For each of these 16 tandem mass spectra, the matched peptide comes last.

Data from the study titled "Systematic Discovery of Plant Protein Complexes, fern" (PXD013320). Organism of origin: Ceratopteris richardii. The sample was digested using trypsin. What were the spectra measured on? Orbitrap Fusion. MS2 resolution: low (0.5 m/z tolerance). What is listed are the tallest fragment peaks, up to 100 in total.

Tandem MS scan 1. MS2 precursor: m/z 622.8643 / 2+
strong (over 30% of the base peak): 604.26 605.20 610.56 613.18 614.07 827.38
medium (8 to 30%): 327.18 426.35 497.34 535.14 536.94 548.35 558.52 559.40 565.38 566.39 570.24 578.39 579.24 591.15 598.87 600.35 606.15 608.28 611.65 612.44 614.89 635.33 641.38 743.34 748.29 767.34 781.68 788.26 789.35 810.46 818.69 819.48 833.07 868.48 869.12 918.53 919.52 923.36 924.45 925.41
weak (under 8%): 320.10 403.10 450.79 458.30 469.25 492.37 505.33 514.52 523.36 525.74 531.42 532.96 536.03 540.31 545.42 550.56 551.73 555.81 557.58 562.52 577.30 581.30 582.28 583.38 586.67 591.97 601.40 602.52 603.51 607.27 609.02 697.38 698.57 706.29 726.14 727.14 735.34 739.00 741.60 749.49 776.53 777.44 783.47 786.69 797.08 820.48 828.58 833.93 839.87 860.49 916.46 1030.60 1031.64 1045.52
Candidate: GVGIVAISSNSIK - confident, 99%
Fragment matches:
* 327.18 = b(4)
* 426.35 = b(5)
* 497.34 = b(6)
* 548.35 = y(5)
* 610.56 = b(7)
* 611.65 = b(7) iso1
* 614.07 = prec-H2O^2
* 635.33 = y(6)
* 697.38 = b(8)
* 748.29 = y(7)
* 819.48 = y(8)
* 820.48 = y(8) iso1
* 918.53 = y(9)
* 919.52 = y(9) iso1

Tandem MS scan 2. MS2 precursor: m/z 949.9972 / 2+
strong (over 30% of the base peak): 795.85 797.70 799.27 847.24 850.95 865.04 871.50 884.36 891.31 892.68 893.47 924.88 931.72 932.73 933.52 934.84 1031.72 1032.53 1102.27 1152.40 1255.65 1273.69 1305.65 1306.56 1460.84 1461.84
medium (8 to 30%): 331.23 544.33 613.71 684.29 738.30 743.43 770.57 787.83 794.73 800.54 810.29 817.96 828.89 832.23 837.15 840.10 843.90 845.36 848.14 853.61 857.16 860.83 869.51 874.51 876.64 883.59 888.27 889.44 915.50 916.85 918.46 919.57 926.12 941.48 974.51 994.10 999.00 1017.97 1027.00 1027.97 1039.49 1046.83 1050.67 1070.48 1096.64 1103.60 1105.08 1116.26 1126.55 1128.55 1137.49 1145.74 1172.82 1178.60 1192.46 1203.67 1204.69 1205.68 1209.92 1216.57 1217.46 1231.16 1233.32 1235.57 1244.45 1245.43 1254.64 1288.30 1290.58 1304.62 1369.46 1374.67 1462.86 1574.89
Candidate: DPILGVTTAYLADTHPSK - fairly confident, 90%
Fragment matches:
* 331.23 = y(3)
* 684.29 = y(6)
* 787.83 = y(15)^2
* 797.70 = b(8)
* 892.68 = y(17)^2
* 941.48 = prec-H2O^2
* 1031.72 = y(9) or b(10)
* 1203.67 = y(11)
* 1204.69 = y(11) iso1
* 1304.62 = y(12)
* 1460.84 = y(14)

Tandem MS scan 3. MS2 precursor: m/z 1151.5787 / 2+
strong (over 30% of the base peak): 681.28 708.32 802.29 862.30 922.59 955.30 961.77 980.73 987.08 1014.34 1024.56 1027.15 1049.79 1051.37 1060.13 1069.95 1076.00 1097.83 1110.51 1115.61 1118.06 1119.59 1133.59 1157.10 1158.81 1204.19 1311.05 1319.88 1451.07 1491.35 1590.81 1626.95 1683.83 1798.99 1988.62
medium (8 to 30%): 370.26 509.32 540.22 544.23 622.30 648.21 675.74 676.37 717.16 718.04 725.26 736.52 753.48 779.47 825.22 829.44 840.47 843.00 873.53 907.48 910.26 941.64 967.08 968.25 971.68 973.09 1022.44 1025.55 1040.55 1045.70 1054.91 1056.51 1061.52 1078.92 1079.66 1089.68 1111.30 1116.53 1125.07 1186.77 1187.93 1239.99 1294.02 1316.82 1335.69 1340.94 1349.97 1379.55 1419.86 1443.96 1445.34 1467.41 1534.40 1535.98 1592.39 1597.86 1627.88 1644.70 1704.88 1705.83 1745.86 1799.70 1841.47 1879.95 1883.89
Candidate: SNPAEVNFEKPQVWTAPYPK - fairly confident, 90%
Fragment matches:
* 370.26 = b(4)
* 676.37 = y(6)
* 862.30 = y(7)
* 961.77 = y(8)
* 967.08 = y(16)^2
* 1051.37 = y(18)^2
* 1089.68 = y(9)
* 1186.77 = y(10)
* 1187.93 = y(10) iso1
* 1443.96 = y(12)
* 1590.81 = y(13)
* 1626.95 = b(14)
* 1627.88 = b(14) iso1
* 1704.88 = y(14)
* 1705.83 = y(14) iso1
* 1798.99 = b(16)

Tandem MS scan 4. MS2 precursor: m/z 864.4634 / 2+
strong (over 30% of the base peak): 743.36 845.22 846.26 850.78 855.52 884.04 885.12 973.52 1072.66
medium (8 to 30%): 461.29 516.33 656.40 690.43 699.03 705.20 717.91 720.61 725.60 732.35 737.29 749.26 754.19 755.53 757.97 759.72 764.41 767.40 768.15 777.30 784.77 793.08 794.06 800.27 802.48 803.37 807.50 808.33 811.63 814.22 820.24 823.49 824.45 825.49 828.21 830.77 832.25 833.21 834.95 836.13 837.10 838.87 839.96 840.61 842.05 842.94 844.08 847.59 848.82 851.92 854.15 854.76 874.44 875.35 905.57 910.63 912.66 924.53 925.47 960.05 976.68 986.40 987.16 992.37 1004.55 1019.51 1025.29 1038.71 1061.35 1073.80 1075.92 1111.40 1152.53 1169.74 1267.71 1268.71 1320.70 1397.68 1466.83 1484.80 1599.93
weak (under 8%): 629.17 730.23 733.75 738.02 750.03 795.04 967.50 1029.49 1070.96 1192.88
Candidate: KDSPLDVVAINDTGGVK - confident, 99%
Fragment matches:
* 461.29 = y(5)
* 656.40 = b(6)
* 690.43 = y(7)
* 737.29 = b(7)-H2O
* 743.36 = y(15)^2
* 755.53 = b(7)
* 803.37 = y(8)
* 855.52 = prec-H2O^2
* 874.44 = y(9)
* 875.35 = y(9) iso1
* 973.52 = y(10)
* 1038.71 = b(10)
* 1072.66 = y(11)
* 1073.80 = y(11) iso1
* 1152.53 = b(11)
* 1267.71 = b(12)
* 1397.68 = y(14)
* 1466.83 = y(15)-H2O
* 1484.80 = y(15)
* 1599.93 = y(16)

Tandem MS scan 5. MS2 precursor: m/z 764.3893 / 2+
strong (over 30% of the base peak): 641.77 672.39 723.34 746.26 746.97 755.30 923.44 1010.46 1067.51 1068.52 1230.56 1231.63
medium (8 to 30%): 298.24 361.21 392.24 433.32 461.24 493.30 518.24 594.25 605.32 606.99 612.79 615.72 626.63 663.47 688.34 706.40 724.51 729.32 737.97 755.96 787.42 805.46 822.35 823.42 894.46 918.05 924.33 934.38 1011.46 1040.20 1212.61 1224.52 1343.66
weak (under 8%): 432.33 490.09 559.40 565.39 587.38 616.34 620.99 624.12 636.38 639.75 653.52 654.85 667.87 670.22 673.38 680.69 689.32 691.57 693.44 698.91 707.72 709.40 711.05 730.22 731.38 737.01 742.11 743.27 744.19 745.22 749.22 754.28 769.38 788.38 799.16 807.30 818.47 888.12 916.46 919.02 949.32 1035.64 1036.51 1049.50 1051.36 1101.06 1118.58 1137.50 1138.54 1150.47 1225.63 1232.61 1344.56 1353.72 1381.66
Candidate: IALYGSTVETTNMK - confident, 99%
Fragment matches:
* 298.24 = b(3)
* 392.24 = y(3)
* 433.32 = a(4)
* 461.24 = b(4)
* 493.30 = y(4)
* 518.24 = b(5)
* 587.38 = b(6)-H2O
* 594.25 = y(5)
* 605.32 = b(6)
* 615.72 = y(11)^2
* 663.47 = y(12)-H2O^2
* 672.39 = y(12)^2
* 688.34 = b(7)-H2O
* 706.40 = b(7)
* 723.34 = y(6)
* 724.51 = y(6) iso1
* 755.30 = prec-H2O^2
* 787.42 = b(8)-H2O
* 788.38 = b(8)-H2O iso1
* 805.46 = b(8)
* 822.35 = y(7)
* 823.42 = y(7) iso1
* 916.46 = b(9)-H2O
* 923.44 = y(8)
* 924.33 = y(8) iso1
* 934.38 = b(9)
* 1010.46 = y(9)
* 1011.46 = y(9) iso1
* 1035.64 = b(10)
* 1049.50 = y(10)-H2O
* 1067.51 = y(10)
* 1068.52 = y(10) iso1
* 1118.58 = b(11)-H2O
* 1212.61 = y(11)-H2O
* 1230.56 = y(11)
* 1231.63 = y(11) iso1
* 1343.66 = y(12)
* 1344.56 = y(12) iso1
* 1381.66 = b(13)

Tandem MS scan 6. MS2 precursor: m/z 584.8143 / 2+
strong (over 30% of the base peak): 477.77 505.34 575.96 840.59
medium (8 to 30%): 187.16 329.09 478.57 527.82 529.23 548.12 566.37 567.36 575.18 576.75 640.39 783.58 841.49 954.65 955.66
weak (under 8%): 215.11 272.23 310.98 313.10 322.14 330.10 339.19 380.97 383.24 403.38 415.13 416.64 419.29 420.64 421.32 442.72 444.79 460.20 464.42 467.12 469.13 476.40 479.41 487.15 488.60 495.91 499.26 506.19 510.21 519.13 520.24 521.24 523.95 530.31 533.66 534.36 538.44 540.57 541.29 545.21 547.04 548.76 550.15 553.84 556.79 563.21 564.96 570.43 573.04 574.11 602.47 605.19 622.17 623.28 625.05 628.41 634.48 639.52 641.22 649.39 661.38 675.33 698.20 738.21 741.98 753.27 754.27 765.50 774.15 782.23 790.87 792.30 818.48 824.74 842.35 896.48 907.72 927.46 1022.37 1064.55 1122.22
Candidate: DVNPDVPSVVK - confident, 98%
Fragment matches:
* 187.16 = a(2)
* 215.11 = b(2)
* 329.09 = b(3)
* 477.77 = y(9)^2
* 529.23 = y(5)
* 530.31 = y(5) iso1
* 541.29 = b(5)
* 575.96 = prec-H2O^2
* 623.28 = b(6)-NH3
* 628.41 = y(6)
* 640.39 = b(6)
* 641.22 = b(6) iso1
* 840.59 = y(8)
* 841.49 = y(8) iso1
* 954.65 = y(9)

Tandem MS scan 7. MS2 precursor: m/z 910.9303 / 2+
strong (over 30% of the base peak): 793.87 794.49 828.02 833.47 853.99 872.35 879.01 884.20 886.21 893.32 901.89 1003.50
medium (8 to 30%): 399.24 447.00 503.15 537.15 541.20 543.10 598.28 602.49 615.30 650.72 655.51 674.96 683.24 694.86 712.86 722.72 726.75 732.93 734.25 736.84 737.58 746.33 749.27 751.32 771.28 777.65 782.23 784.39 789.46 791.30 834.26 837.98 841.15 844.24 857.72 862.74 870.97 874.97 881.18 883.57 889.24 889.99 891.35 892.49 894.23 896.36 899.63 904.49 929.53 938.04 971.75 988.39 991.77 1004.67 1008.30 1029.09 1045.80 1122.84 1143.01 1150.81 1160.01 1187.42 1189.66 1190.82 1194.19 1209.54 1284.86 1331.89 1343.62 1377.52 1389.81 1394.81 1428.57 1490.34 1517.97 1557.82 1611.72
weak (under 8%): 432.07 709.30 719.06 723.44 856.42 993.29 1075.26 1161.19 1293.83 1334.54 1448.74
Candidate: FSPNGEWVASGDAAGTVR - fairly confident, 90%
Fragment matches:
* 432.07 = y(4)
* 503.15 = b(5) or y(5)
* 615.30 = b(6)-NH3
* 746.33 = y(8)
* 793.87 = y(16)^2
* 833.47 = y(9)
* 901.89 = prec-H2O^2
* 904.49 = y(10)
* 988.39 = b(9)
* 1003.50 = y(11)
* 1004.67 = y(11) iso1
* 1189.66 = y(12)
* 1389.81 = b(14)
* 1428.57 = b(15)-H2O

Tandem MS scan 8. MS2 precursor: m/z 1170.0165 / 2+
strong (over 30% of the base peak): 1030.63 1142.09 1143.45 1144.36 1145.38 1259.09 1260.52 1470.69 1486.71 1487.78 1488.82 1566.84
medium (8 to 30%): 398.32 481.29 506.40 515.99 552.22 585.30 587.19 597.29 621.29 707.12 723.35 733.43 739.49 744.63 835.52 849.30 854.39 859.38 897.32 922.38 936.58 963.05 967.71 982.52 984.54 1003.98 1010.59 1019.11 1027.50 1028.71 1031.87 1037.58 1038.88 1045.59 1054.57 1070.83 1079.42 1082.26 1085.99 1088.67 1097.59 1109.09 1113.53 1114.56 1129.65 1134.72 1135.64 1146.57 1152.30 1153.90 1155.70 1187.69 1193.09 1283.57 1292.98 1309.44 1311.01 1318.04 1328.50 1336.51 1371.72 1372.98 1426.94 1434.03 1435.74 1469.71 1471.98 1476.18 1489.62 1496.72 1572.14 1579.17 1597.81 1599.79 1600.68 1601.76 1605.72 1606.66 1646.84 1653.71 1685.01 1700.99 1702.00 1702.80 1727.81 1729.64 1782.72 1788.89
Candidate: FESSTSTIDLNNC[Carbamidomethyl]FQNYNGK - fairly confident, 90%
Fragment matches:
* 481.29 = y(4)
* 552.22 = b(5)
* 621.29 = b(6)-H2O
* 723.35 = y(6)
* 835.52 = b(8)-H2O
* 1030.63 = y(8)
* 1144.36 = y(9)
* 1145.38 = y(9) iso1
* 1371.72 = y(11)
* 1469.71 = b(13)
* 1486.71 = y(12)
* 1599.79 = y(13)
* 1600.68 = y(13) iso1
* 1727.81 = b(15)-NH3

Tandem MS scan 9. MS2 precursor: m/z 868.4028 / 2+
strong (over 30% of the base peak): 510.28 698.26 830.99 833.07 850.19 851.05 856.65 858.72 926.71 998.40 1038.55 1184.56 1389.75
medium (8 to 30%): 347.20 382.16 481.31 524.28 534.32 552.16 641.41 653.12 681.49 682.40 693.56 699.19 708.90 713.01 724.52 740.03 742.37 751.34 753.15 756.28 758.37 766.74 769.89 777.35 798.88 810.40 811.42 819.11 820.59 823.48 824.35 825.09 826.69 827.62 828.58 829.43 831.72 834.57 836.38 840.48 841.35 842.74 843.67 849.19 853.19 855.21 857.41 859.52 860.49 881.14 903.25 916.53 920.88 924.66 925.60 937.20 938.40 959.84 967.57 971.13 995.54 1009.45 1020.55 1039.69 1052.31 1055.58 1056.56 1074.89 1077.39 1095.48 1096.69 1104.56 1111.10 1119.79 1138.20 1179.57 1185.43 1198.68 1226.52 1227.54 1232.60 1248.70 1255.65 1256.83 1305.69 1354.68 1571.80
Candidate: AYM[Oxidation]VAEEDIGMYTVK - confident, 99%
Fragment matches:
* 347.20 = y(3)
* 382.16 = b(3)
* 481.31 = b(4)
* 510.28 = y(4)
* 524.28 = a(5)
* 534.32 = b(5)-H2O
* 552.16 = b(5)
* 641.41 = y(5)
* 681.49 = b(6)
* 698.26 = y(6)
* 699.19 = y(6) iso1
* 810.40 = b(7)
* 833.07 = y(14)^2
* 925.60 = b(8)
* 926.71 = y(8)
* 1020.55 = b(9)-H2O
* 1038.55 = b(9)
* 1039.69 = b(9) iso1
* 1055.58 = y(9)
* 1056.56 = y(9) iso1
* 1095.48 = b(10)
* 1184.56 = y(10)
* 1185.43 = y(10) iso1
* 1226.52 = b(11)
* 1255.65 = y(11)
* 1256.83 = y(11) iso1
* 1354.68 = y(12)
* 1389.75 = b(12)
* 1571.80 = b(14)-H2O

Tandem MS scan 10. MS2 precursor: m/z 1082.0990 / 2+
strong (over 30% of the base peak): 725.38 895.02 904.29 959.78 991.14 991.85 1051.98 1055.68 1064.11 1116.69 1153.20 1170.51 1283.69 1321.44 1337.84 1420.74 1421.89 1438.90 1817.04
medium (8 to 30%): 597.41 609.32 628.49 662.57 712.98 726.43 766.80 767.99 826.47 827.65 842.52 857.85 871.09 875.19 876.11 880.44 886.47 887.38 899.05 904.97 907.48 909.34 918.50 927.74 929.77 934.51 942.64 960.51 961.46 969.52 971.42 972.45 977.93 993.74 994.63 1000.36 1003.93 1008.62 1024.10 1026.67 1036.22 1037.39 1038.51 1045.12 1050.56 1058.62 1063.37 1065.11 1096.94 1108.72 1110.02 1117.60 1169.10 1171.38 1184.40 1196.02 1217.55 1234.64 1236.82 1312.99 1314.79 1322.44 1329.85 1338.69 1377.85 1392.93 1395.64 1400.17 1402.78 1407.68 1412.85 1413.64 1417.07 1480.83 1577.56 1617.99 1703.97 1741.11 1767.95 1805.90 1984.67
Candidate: TPIAILAAEIDQTTPPALAEK - confident, 99%
Fragment matches:
* 609.32 = b(6)
* 628.49 = y(6)
* 662.57 = b(7)-H2O
* 725.38 = y(7)
* 726.43 = y(7) iso1
* 826.47 = y(8)
* 880.44 = b(9)
* 927.74 = y(9)
* 993.74 = b(10)
* 1055.68 = y(10)
* 1108.72 = b(11)
* 1170.51 = y(11)
* 1171.38 = y(11) iso1
* 1236.82 = b(12)
* 1283.69 = y(12)
* 1337.84 = b(13)
* 1338.69 = b(13) iso1
* 1412.85 = y(13)
* 1420.74 = b(14)-H2O
* 1421.89 = b(14)-H2O iso1
* 1438.90 = b(14)
* 1703.97 = b(17)
* 1817.04 = b(18)

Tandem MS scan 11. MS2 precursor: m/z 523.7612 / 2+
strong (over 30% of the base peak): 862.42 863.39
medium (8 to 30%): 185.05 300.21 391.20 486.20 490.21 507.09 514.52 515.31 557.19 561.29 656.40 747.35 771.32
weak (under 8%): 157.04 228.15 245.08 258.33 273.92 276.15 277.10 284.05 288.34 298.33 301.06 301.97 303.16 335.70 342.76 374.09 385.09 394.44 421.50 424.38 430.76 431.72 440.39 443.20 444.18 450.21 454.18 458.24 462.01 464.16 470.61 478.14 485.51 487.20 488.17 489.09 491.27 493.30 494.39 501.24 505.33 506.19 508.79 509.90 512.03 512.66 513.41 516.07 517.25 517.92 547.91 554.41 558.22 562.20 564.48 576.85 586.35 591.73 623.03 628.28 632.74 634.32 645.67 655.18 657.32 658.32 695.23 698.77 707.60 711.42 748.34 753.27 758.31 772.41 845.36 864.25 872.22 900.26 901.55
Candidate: ALDWAVDEK - confident, 99%
Fragment matches:
* 157.04 = a(2)
* 185.05 = b(2)
* 276.15 = y(2)
* 300.21 = b(3)
* 391.20 = y(3)
* 431.72 = y(7)^2
* 458.24 = a(4)
* 486.20 = b(4)
* 487.20 = b(4) iso1
* 490.21 = y(4)
* 491.27 = y(4) iso1
* 514.52 = prec-H2O^2
* 557.19 = b(5)
* 558.22 = b(5) iso1
* 561.29 = y(5)
* 562.20 = y(5) iso1
* 656.40 = b(6)
* 657.32 = b(6) iso1
* 747.35 = y(6)
* 748.34 = y(6) iso1
* 753.27 = b(7)-H2O
* 771.32 = b(7)
* 862.42 = y(7)
* 863.39 = y(7) iso1
* 900.26 = b(8)

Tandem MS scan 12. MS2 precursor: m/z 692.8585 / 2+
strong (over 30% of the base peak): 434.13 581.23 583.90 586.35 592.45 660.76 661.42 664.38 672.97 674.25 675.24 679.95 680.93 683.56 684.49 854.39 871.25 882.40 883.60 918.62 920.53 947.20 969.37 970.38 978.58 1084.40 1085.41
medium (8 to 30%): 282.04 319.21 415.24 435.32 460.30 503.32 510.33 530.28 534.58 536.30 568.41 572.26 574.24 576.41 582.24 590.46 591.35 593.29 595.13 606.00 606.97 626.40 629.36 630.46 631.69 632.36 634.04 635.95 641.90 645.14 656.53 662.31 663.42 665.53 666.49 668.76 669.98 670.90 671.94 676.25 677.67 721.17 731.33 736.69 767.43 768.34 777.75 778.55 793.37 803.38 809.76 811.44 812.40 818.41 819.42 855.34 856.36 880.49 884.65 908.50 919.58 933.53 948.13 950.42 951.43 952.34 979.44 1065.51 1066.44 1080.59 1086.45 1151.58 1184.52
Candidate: AFFHAFGLSM[Oxidation]IK - fairly confident, 90%
Fragment matches:
* 503.32 = b(4)
* 574.24 = b(5)
* 583.90 = y(10)^2
* 664.38 = y(6)
* 665.53 = y(6) iso1
* 683.56 = prec-H2O^2
* 811.44 = y(7)
* 812.40 = y(7) iso1
* 882.40 = y(8)
* 978.58 = b(9)
* 979.44 = b(9) iso1

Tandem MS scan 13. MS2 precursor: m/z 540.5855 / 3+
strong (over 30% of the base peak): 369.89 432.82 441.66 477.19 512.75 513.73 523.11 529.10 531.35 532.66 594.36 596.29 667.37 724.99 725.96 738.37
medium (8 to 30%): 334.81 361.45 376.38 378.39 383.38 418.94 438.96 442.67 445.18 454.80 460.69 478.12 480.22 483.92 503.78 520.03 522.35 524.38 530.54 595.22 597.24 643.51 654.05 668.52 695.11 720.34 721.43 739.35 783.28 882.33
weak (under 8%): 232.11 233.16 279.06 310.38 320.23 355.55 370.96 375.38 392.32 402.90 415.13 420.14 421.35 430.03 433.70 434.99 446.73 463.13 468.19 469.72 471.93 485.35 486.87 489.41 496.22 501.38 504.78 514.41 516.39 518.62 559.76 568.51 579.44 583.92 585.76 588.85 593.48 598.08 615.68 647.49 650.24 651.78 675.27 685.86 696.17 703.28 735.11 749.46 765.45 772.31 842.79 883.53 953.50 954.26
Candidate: HLGGSDDTVAAYNSGR - confident, 99%
Fragment matches:
* 232.11 = y(2)
* 369.89 = y(7)^2
* 383.38 = b(8)-H2O^2
* 432.82 = b(9)-H2O^2
* 441.66 = b(9)^2
* 460.69 = y(9)-H2O^2
* 469.72 = y(9)^2
* 477.19 = b(10)^2
* 503.78 = b(11)-H2O^2
* 512.75 = b(11)^2
* 594.36 = b(12)^2
* 596.29 = y(5)
* 597.24 = y(5) iso1
* 650.24 = y(6)-NH3
* 667.37 = y(6)
* 668.52 = y(6) iso1
* 695.11 = b(14)^2
* 720.34 = y(7)-H2O
* 738.37 = y(7)
* 739.35 = y(7) iso1
* 783.28 = b(8)
* 882.33 = b(9)
* 953.50 = b(10)

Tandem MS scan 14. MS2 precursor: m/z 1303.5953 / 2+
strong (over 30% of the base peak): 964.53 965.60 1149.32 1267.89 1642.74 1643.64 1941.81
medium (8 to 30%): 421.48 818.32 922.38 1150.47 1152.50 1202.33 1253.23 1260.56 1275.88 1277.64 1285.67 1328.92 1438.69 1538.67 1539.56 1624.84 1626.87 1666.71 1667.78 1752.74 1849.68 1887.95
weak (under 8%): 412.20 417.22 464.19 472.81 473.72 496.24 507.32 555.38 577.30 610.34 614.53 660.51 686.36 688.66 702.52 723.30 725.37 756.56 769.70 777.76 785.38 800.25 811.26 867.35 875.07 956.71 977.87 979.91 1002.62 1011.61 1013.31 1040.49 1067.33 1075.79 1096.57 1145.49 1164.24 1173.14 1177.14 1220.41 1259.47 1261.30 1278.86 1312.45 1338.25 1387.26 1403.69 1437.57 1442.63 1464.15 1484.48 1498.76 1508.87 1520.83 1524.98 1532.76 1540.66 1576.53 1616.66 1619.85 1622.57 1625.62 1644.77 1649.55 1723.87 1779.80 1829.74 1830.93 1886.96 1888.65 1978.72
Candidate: LGIYSDAGYQTC[Carbamidomethyl]QGQPGSLGNEYK - confident, 99%
Fragment matches:
* 610.34 = y(5)
* 723.30 = y(6)
* 867.35 = y(8)
* 922.38 = b(9)-H2O
* 964.53 = y(9)
* 965.60 = y(9) iso1
* 1040.49 = a(10)
* 1152.50 = b(11)-NH3
* 1260.56 = y(12)-NH3
* 1277.64 = y(12)
* 1312.45 = b(12)-NH3
* 1437.57 = y(13)
* 1538.67 = y(14)
* 1539.56 = y(14) iso1
* 1624.84 = b(15)-H2O
* 1642.74 = b(15)
* 1643.64 = b(15) iso1
* 1666.71 = y(15)
* 1667.78 = y(15) iso1
* 1779.80 = b(17)-NH3
* 1829.74 = y(16)
* 1830.93 = y(16) iso1
* 1886.96 = y(17)

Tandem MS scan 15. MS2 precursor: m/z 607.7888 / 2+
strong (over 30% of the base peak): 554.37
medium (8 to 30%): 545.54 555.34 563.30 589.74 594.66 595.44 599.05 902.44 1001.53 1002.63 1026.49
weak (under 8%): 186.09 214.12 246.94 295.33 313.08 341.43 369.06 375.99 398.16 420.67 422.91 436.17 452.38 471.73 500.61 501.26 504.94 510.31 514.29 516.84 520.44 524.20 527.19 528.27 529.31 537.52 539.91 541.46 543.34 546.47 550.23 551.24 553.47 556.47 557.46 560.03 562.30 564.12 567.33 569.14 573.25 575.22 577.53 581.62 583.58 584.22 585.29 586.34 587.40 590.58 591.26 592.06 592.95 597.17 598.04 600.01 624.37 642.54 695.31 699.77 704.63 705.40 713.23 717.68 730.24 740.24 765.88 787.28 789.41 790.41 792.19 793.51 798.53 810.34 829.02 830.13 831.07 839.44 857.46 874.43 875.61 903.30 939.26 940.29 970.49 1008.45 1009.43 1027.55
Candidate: FVEGSANSFSVA - fairly confident, 90%
Fragment matches:
* 510.31 = y(5)
* 563.30 = a(6)
* 573.25 = b(6)-H2O
* 591.26 = b(6)
* 599.05 = prec-H2O^2
* 695.31 = y(7)
* 705.40 = b(7)
* 839.44 = y(9)
* 1008.45 = b(10)-H2O
* 1026.49 = b(10)
* 1027.55 = b(10) iso1

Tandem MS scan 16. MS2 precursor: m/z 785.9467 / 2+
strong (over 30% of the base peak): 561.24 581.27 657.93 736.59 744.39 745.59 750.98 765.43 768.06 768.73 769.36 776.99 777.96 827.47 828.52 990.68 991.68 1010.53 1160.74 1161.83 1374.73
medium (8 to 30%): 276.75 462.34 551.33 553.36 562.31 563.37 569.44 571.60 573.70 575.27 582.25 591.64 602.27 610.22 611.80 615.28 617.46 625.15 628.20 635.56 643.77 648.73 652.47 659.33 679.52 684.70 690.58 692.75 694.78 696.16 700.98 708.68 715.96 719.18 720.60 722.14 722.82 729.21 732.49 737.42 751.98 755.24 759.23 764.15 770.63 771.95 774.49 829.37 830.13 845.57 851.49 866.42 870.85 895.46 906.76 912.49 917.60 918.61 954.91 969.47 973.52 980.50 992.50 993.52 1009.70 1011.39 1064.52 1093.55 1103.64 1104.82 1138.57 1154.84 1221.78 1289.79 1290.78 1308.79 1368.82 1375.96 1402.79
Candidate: APIEGIYPLTVNVGK - confident, 98%
Fragment matches:
* 553.36 = a(6)
* 581.27 = b(6)
* 582.25 = b(6) iso1
* 617.46 = y(6)
* 744.39 = b(7)
* 776.99 = prec-H2O^2
* 827.47 = y(8)
* 828.52 = y(8) iso1
* 990.68 = y(9)
* 1103.64 = y(10)
* 1104.82 = y(10) iso1
* 1154.84 = b(11)
* 1160.74 = y(11)
* 1289.79 = y(12)
* 1402.79 = y(13)